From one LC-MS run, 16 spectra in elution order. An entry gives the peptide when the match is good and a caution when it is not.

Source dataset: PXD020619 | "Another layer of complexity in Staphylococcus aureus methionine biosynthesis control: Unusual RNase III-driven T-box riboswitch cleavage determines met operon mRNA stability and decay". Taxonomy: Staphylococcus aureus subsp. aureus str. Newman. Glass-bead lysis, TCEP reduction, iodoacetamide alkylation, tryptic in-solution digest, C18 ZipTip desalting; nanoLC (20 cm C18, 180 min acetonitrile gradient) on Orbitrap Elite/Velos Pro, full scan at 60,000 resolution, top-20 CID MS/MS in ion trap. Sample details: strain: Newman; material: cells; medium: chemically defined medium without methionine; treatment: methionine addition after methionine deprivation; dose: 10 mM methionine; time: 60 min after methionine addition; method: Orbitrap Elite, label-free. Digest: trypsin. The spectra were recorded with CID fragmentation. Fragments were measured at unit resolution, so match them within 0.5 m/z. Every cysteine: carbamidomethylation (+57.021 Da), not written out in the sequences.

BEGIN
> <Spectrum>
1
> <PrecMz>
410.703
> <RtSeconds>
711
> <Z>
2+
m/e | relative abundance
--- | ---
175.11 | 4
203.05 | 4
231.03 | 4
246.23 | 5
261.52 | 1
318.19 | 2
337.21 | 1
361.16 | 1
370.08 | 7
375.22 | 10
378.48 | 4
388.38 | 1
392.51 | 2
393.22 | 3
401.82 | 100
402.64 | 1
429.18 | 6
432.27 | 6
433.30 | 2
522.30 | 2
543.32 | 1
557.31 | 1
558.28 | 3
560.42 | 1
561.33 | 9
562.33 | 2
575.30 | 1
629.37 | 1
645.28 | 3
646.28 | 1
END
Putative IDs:
#1 QGLM(ox)EAR (confidence 99%)
Elemental formula: C32H57N11O12S
Calculated mass: 819.3909 Da
Share of listed intensity explained: 68%
Explained peaks: 175.11 (y1), 246.23 (y2), 375.22 (y3), 401.82 (p-H2O 2+), 429.18 (b4-NH3), 522.30 (y4), 558.28 (b5-NH3), 575.30 (b5)

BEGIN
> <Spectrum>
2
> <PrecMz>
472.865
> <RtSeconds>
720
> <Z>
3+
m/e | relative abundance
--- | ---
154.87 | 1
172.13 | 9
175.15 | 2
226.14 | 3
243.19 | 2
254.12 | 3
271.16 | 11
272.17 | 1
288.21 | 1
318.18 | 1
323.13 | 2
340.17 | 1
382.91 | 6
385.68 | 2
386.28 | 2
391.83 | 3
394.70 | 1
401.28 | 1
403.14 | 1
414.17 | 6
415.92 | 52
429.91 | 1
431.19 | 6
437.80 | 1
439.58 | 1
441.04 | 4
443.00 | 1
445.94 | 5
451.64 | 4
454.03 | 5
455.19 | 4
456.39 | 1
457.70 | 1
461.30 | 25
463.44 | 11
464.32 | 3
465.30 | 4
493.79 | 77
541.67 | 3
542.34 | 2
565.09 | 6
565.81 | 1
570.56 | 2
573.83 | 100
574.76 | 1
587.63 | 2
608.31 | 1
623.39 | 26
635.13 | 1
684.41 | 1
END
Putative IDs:
#1 GNVCGM(ox)M(ox)PHPER (confidence 99%)
Elemental formula: C55H89N19O19S3
Calculated mass: 1415.5744 Da
Share of listed intensity explained: 73%
Explained peaks: 172.13 (b2), 175.15 (y1), 243.19 (a3), 254.12 (b3-NH3), 271.16 (b3), 414.17 (b4-NH3), 415.92 (y10 3+), 431.19 (b4), 454.03 (y11 3+), 465.30 (y7 2+), 493.79 (y8 2+), 573.83 (y9 2+), 623.39 (y10 2+)

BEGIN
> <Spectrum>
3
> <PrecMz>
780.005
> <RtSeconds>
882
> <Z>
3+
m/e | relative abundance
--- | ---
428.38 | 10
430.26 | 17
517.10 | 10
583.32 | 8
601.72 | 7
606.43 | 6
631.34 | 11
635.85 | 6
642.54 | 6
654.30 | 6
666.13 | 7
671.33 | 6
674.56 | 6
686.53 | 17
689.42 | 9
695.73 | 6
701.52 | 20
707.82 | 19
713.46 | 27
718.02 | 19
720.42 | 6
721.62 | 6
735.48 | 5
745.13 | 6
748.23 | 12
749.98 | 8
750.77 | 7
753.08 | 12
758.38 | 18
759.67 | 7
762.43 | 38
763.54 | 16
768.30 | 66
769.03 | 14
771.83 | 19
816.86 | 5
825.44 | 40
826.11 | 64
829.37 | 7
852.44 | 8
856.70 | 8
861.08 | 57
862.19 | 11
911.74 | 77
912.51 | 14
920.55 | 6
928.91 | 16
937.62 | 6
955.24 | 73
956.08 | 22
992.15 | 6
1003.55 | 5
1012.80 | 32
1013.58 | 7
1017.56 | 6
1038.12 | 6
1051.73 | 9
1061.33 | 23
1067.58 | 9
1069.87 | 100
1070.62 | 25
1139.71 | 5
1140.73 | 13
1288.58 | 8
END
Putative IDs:
#1 AENDSTASQSEM(ox)SEPKPQEEK (confidence 99%)
Elemental formula: C92H148N26O43S
Calculated mass: 2336.9914 Da
Share of listed intensity explained: 45%
Explained peaks: 428.38 (y7 2+), 430.26 (b4), 517.10 (b5), 671.33 (b7-H2O), 674.56 (y11 2+), 689.42 (b7), 713.46 (y19 3+), 718.02 (y12 2+), 748.23 (a8), 758.38 (y6), 825.44 (y14 2+), 861.08 (y15 2+), 911.74 (y16 2+), 955.24 (y17 2+), 1012.80 (y18 2+), 1069.87 (y19 2+)

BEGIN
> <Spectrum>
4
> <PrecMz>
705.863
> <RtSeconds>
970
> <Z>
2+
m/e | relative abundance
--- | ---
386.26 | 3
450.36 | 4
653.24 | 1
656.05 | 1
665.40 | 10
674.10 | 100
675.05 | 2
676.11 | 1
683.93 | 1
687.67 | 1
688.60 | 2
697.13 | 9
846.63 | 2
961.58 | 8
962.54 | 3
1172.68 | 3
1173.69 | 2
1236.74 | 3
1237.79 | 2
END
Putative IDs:
#1 RLAFQTEDM(ox)KR (confidence 90%)
Elemental formula: C59H99N19O19S
Calculated mass: 1409.7085 Da
Share of listed intensity explained: 16%
Explained peaks: 450.36 (y3), 697.13 (p-H2O 2+), 846.63 (b7), 961.58 (b8), 962.54 (b8 M+1)

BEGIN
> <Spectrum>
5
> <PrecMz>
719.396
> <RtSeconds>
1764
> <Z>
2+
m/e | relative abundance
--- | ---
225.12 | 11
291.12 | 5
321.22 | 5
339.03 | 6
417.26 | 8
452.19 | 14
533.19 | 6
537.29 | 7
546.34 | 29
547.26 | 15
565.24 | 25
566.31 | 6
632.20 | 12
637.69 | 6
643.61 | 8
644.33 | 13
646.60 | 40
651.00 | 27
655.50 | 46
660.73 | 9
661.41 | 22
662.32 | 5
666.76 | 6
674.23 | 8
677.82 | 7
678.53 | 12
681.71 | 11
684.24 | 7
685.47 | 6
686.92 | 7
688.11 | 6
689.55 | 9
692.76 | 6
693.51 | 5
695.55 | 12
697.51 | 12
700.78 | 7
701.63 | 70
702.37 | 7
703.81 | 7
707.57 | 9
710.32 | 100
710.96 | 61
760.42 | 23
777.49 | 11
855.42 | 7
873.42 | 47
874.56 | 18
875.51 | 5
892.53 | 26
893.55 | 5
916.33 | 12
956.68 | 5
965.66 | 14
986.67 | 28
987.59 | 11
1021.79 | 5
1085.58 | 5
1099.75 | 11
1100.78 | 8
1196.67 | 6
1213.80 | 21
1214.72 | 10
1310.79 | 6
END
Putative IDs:
#1 HSNLILVDENRK (confidence 99%)
Elemental formula: C61H104N20O20
Calculated mass: 1436.7736 Da
Share of listed intensity explained: 56%
Explained peaks: 225.12 (b2), 321.22 (b3-H2O), 339.03 (b3), 417.26 (y3), 452.19 (b4), 537.29 (a5), 546.34 (y4), 565.24 (b5), 566.31 (b5 M+1), 644.33 (y5-NH3), 646.60 (b11 2+), 651.00 (y11 2+), 661.41 (y5), 662.32 (y5 M+1), 678.53 (b6), 710.32 (p-H2O 2+), 760.42 (y6), 777.49 (b7), 855.42 (y7-H2O), 873.42 (y7), 892.53 (b8), 893.55 (b8 M+1), 986.67 (y8), 987.59 (y8 M+1), 1021.79 (b9), 1099.75 (y9), 1100.78 (y9 M+1), 1196.67 (y10-NH3), 1213.80 (y10), 1214.72 (y10 M+1)

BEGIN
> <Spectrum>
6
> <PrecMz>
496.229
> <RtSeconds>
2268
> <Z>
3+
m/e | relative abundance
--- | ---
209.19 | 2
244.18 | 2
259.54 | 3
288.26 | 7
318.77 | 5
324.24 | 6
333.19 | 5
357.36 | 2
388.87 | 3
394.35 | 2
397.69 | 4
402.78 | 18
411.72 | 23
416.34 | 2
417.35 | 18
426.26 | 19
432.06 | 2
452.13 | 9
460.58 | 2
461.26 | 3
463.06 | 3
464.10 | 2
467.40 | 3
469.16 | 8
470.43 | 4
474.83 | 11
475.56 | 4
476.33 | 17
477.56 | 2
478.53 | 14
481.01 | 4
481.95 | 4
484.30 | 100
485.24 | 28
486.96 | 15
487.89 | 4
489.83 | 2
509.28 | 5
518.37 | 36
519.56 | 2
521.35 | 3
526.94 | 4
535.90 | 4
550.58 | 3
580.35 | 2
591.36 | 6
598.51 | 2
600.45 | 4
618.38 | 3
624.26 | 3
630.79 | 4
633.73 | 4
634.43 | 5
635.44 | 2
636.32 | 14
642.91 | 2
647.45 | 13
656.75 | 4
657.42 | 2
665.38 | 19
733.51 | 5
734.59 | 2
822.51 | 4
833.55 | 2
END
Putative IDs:
#1 AHNEPSWM(ox)TELR (confidence 99%)
Elemental formula: C63H95N19O21S
Calculated mass: 1485.6671 Da
Share of listed intensity explained: 38%
Explained peaks: 209.19 (b2), 288.26 (y2), 318.77 (b6 2+), 402.78 (b7-H2O 2+), 411.72 (b7 2+), 417.35 (y3), 426.26 (y6 2+), 452.13 (b4), 476.33 (b8-H2O 2+), 518.37 (y4), 519.56 (y4 M+1), 636.32 (b6), 647.45 (y5-H2O), 665.38 (y5)

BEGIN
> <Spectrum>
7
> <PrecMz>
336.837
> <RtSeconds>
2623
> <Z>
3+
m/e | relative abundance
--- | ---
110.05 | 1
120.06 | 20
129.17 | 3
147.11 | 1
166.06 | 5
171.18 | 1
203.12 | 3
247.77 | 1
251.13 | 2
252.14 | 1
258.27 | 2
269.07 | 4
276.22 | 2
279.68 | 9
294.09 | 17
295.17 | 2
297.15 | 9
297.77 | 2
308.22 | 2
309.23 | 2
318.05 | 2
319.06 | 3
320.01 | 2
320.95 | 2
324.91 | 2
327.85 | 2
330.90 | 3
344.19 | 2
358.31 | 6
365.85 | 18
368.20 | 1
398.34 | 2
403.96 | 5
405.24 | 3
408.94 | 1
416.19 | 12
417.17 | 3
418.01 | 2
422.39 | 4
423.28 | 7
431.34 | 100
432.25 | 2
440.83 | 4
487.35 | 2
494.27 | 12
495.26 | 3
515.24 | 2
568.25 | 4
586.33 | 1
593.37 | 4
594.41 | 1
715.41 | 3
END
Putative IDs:
#1 FMHVAEFK (confidence 99%)
Elemental formula: C48H69N11O11S
Calculated mass: 1007.4899 Da
Share of listed intensity explained: 76%
Explained peaks: 120.06 (F immonium), 129.17 (y1-H2O), 251.13 (a2), 258.27 (b4 2+), 276.22 (y2-H2O), 294.09 (y2 or b5 2+), 297.15 (y5 2+), 358.31 (b6 2+), 365.85 (y6 2+), 405.24 (y3-H2O), 416.19 (b3), 417.17 (b3 M+1), 423.28 (y3), 431.34 (y7 2+), 494.27 (y4), 495.26 (y4 M+1), 515.24 (b4), 568.25 (b5-H2O), 586.33 (b5), 593.37 (y5), 594.41 (y5 M+1), 715.41 (b6)

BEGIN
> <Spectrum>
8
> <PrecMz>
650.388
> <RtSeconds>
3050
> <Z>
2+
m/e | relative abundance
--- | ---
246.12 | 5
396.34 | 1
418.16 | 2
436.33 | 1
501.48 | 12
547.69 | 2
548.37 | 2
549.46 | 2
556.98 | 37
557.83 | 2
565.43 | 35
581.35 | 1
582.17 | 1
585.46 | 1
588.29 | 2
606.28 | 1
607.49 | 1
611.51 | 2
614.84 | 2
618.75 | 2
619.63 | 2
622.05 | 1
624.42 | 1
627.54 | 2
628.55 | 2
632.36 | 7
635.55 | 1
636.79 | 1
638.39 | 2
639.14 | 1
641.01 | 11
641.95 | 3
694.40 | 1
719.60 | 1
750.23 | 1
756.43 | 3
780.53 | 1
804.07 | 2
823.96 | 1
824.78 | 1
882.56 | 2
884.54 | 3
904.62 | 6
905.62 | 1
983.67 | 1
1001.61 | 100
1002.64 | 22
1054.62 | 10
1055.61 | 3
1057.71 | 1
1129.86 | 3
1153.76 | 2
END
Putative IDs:
#1 AVKPPIIYGDVK (confidence 99%)
Elemental formula: C62H102N14O16
Calculated mass: 1298.7598 Da
Share of listed intensity explained: 67%
Explained peaks: 246.12 (y2), 501.48 (y9 2+), 565.43 (y10 2+), 641.01 (p-H2O 2+), 904.62 (y8), 905.62 (y8 M+1), 1001.61 (y9), 1002.64 (y9 M+1), 1054.62 (b10), 1055.61 (b10 M+1), 1129.86 (y10)

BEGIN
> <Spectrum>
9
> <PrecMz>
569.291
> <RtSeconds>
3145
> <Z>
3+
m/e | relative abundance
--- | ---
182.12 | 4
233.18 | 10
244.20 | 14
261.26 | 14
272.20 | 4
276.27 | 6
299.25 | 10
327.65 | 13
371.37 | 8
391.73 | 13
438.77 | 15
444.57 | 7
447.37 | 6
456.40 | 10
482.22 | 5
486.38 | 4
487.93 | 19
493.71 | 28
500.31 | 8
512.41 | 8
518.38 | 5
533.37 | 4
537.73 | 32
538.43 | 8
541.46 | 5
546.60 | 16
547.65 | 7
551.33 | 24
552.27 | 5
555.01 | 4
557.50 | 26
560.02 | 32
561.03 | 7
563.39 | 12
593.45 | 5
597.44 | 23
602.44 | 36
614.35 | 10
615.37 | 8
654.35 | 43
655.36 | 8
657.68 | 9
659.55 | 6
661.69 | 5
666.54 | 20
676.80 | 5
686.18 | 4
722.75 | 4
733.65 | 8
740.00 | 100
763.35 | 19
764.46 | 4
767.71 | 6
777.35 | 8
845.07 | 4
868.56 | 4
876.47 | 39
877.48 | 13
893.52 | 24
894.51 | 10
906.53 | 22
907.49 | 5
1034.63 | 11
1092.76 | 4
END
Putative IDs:
#1 QVFQEYEKGPEVPR (confidence 99%)
Elemental formula: C77H116N20O24
Calculated mass: 1704.8471 Da
Share of listed intensity explained: 50%
Explained peaks: 272.20 (y2), 299.25 (y5 2+), 327.65 (y6 2+), 371.37 (y3), 391.73 (y7 2+), 447.37 (y8-H2O 2+), 456.40 (y8 2+), 482.22 (y4-H2O), 493.71 (y12 3+), 500.31 (y4), 537.73 (y9 2+), 563.39 (p-H2O 3+), 597.44 (y5), 602.44 (y10 2+), 614.35 (b5-H2O), 654.35 (y6), 655.36 (y6 M+1), 666.54 (y11 2+), 740.00 (y12 2+), 777.35 (b6-H2O), 893.52 (y8-H2O), 894.51 (y8-H2O M+1)

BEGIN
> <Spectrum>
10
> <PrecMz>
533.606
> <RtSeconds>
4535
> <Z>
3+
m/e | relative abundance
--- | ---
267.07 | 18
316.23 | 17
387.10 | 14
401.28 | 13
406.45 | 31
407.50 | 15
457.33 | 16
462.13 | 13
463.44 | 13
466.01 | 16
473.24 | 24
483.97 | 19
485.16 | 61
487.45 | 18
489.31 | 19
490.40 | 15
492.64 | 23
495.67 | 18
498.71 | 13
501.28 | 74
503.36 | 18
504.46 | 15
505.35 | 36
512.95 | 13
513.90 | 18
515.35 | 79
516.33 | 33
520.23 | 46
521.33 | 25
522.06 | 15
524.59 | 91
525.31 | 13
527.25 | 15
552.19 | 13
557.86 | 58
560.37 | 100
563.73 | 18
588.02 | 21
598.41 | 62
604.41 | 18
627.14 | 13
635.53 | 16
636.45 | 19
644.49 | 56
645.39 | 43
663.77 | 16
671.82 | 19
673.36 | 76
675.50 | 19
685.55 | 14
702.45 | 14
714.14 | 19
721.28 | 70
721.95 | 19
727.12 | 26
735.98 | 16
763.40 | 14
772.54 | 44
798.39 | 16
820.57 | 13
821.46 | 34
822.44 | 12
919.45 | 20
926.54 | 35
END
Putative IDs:
#1 GAQDIIAEQISDNPK (confidence 99%)
Elemental formula: C67H111N19O26
Calculated mass: 1597.7948 Da
Share of listed intensity explained: 37%
Explained peaks: 401.28 (y7 2+), 466.01 (y8 2+), 473.24 (y4), 485.16 (b5), 501.28 (y9 2+), 520.23 (b10 2+), 557.86 (y10 2+), 560.37 (y5), 563.73 (b11 2+), 598.41 (b6), 671.82 (y12 2+), 673.36 (y6), 727.12 (b14 2+ or y13-H2O 2+), 735.98 (y13 2+), 798.39 (b8), 926.54 (b9)

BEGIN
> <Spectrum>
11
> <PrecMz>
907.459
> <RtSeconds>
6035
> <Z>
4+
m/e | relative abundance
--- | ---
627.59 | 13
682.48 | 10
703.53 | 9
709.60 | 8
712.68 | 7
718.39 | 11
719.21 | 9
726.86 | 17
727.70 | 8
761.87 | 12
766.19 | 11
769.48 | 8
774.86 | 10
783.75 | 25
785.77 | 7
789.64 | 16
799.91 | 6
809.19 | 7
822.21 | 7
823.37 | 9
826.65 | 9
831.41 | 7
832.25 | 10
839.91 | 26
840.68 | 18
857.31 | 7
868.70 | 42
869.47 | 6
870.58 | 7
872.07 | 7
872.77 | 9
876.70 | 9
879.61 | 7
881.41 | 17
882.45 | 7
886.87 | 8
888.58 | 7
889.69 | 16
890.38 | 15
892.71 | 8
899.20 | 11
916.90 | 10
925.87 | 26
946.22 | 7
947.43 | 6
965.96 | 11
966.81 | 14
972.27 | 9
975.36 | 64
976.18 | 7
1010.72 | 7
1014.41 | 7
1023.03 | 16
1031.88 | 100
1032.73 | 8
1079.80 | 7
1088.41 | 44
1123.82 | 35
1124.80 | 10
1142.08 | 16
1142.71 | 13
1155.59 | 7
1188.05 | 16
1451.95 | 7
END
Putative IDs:
#1 THVNFLLENNAQAIIVNGTTAESPTLTTDEKER (confidence 90%)
Elemental formula: C155H252N44O56
Calculated mass: 3625.8224 Da
Share of listed intensity explained: 51%
Explained peaks: 627.59 (b11 2+), 703.53 (y12 2+), 726.86 (b13 2+), 783.75 (b14 2+), 789.64 (y14 2+), 839.91 (b15 2+ or y15 2+), 868.70 (y16 2+), 889.69 (b16 2+), 925.87 (y17 2+), 965.96 (y18-H2O 2+ or b18-H2O 2+), 975.36 (b18 2+ or y18 2+), 1031.88 (y19 2+), 1088.41 (y20 2+), 1123.82 (y21 2+), 1188.05 (y22 2+)

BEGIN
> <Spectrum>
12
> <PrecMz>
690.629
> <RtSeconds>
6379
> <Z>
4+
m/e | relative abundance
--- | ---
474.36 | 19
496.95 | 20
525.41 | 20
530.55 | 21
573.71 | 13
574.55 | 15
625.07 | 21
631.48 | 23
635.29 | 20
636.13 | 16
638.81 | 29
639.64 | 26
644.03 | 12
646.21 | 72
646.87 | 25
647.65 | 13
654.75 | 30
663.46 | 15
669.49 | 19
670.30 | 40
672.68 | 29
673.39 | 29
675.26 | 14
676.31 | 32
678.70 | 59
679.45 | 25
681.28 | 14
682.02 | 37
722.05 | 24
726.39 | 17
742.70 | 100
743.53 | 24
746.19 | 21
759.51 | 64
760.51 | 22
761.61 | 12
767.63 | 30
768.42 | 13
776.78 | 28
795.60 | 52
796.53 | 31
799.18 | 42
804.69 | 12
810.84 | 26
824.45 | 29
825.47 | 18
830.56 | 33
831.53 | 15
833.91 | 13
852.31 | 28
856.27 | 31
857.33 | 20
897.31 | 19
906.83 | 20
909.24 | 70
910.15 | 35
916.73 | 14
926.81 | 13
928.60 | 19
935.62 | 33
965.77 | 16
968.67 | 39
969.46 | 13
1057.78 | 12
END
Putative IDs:
#1 SGWEHKVPQNIDVVINLAGATLNKR (confidence 99%)
Elemental formula: C122H199N37O36
Calculated mass: 2758.4878 Da
Share of listed intensity explained: 41%
Explained peaks: 530.55 (y4), 631.48 (y5), 646.21 (y18 3+), 742.70 (y14 2+), 746.19 (b13 2+), 759.51 (y7), 760.51 (y7 M+1), 795.60 (b14 2+), 799.18 (y15 2+), 824.45 (b7), 825.47 (b7 M+1), 830.56 (y8), 831.53 (y8 M+1), 852.31 (b15 2+), 856.27 (y16 2+), 909.24 (b16 2+), 965.77 (b17 2+), 968.67 (y18 2+), 1057.78 (y10)

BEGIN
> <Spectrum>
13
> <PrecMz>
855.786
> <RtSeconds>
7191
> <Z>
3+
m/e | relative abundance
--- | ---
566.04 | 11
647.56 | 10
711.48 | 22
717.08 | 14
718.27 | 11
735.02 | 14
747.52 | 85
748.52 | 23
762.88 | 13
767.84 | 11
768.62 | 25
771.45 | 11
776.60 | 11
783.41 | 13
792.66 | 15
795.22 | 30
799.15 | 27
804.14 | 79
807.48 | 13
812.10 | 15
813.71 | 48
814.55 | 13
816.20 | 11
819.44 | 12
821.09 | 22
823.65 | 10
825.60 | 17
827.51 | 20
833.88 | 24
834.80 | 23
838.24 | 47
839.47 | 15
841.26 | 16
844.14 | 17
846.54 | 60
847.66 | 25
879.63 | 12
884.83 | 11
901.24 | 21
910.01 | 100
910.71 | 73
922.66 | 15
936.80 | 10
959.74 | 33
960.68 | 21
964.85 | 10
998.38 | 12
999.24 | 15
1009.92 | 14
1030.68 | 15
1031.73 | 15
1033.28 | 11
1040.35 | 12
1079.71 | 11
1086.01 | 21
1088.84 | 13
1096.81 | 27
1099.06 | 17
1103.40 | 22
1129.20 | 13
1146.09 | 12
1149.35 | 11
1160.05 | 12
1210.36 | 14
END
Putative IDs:
#1 EVHHVACLLAYGANAIVPYLAQR (confidence 90%)
Elemental formula: C116H181N33O31S
Calculated mass: 2564.3322 Da
Share of listed intensity explained: 39%
Explained peaks: 566.04 (b10 2+), 647.56 (b11 2+), 711.48 (b13 2+), 747.52 (y6), 748.52 (y6 M+1), 768.62 (b14 2+), 804.14 (b15 2+), 846.54 (y7), 847.66 (y7 M+1), 910.01 (b17 2+), 959.74 (y8), 960.68 (y8 M+1), 1030.68 (y9), 1040.35 (b19 2+), 1096.81 (b20 2+)

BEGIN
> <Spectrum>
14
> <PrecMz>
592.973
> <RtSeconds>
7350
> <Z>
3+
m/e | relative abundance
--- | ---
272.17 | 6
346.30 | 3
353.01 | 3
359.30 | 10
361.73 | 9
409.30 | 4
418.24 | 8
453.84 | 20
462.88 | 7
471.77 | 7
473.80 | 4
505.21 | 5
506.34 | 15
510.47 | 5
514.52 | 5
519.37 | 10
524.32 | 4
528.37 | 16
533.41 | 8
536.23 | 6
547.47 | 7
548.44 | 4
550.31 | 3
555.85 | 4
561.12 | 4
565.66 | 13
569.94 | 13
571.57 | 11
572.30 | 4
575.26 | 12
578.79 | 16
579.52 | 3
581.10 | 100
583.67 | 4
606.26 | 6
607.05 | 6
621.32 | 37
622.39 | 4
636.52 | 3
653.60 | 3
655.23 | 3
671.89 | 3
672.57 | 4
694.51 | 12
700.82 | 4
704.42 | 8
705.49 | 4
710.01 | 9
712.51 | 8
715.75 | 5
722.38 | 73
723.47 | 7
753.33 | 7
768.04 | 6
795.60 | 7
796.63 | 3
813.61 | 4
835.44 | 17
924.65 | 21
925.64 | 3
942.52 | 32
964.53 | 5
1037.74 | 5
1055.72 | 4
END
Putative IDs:
#1 ELKDLLTEITDM(ox)SPR (confidence 99%)
Elemental formula: C75H129N19O28S
Calculated mass: 1775.8975 Da
Share of listed intensity explained: 68%
Explained peaks: 272.17 (y2), 359.30 (y3), 361.73 (y6 2+), 418.24 (y7 2+), 506.34 (y4), 519.37 (b9-H2O 2+), 528.37 (b9 2+), 533.41 (y9 2+), 569.94 (b10-H2O 2+), 578.79 (b10 2+), 581.10 (y10-H2O 2+), 621.32 (y5), 622.39 (y5 M+1), 636.52 (b11 2+), 694.51 (b6-H2O), 710.01 (b12 2+), 712.51 (b6), 722.38 (y6), 723.47 (y6 M+1), 768.04 (y13 2+), 813.61 (b7), 835.44 (y7), 924.65 (b8-H2O), 925.64 (b8-H2O M+1), 942.52 (b8), 964.53 (y8), 1055.72 (b9)

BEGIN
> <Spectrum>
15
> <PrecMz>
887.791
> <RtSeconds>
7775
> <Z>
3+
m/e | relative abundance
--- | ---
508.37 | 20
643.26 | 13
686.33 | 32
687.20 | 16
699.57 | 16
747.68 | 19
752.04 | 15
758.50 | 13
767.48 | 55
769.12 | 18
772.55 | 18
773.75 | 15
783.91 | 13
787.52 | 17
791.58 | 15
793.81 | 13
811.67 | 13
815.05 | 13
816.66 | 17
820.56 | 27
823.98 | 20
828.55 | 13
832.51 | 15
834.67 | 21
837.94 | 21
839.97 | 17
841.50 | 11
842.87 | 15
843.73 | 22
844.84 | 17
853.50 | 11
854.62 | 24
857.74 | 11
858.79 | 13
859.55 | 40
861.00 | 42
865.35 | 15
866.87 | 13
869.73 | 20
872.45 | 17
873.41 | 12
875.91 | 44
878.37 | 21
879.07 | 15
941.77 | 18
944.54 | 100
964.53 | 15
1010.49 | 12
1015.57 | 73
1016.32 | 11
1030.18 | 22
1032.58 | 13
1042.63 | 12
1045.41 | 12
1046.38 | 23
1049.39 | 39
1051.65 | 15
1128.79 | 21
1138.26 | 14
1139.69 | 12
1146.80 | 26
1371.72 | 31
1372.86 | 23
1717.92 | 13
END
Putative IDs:
#1 IVTSELSYLGGEGNLLAPDETVLDR (confidence 60%)
#2 other (confidence 40%)
Explained peaks: 508.37 (y9 2+), 643.26 (b6), 758.50 (b15-H2O 2+), 767.48 (b15 2+), 815.05 (b16-H2O 2+), 823.98 (b16 2+), 828.55 (y16 2+), 859.55 (b17 2+), 944.54 (y8), 1010.49 (y19 2+), 1015.57 (y9), 1030.18 (b20 2+), 1128.79 (y10), 1717.92 (b17)

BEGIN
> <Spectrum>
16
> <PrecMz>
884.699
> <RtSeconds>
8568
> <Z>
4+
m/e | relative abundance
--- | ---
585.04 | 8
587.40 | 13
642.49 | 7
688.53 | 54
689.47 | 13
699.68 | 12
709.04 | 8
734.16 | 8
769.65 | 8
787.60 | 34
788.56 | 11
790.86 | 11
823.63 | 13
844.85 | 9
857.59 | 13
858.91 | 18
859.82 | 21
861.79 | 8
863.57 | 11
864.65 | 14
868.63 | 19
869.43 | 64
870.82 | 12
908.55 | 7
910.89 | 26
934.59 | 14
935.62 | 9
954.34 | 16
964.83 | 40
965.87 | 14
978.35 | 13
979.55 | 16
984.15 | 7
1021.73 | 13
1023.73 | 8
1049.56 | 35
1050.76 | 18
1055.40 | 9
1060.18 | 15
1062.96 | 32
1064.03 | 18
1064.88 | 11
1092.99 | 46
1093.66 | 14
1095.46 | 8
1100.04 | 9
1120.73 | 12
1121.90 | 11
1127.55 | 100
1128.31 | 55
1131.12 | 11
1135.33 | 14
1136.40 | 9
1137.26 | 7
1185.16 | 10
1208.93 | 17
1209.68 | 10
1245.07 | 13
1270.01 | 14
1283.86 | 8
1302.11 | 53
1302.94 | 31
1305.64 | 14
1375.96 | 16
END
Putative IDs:
#1 LMVDM(ox)AHIAGLVAAGLHPNPVEYADFVTTTTHK (confidence 55%)
#2 LM(ox)VDMAHIAGLVAAGLHPNPVEYADFVTTTTHK (confidence 45%)
These differ only in where the modification sits.
Explained peaks for the first candidate: 585.04 (b11 2+), 587.40 (y5), 642.49 (y11 2+), 688.53 (y6), 689.47 (y6 M+1), 709.04 (b21 3+), 734.16 (b15 2+), 769.65 (y7-H2O), 787.60 (y7), 788.56 (y7 M+1), 790.86 (b16 2+), 870.82 (y25 3+), 908.55 (y26 3+), 910.89 (y16 2+), 934.59 (y8), 935.62 (y8 M+1), 964.83 (b19 2+), 984.15 (b28 3+), 1049.56 (y9), 1050.76 (y9 M+1), 1062.96 (b21 2+), 1100.04 (y20 2+), 1120.73 (y10), 1121.90 (y10 M+1), 1127.55 (b22 2+), 1135.33 (y21 2+), 1208.93 (b23 2+), 1270.01 (y24 2+), 1283.86 (y11), 1302.11 (b25 2+), 1305.64 (y25 2+)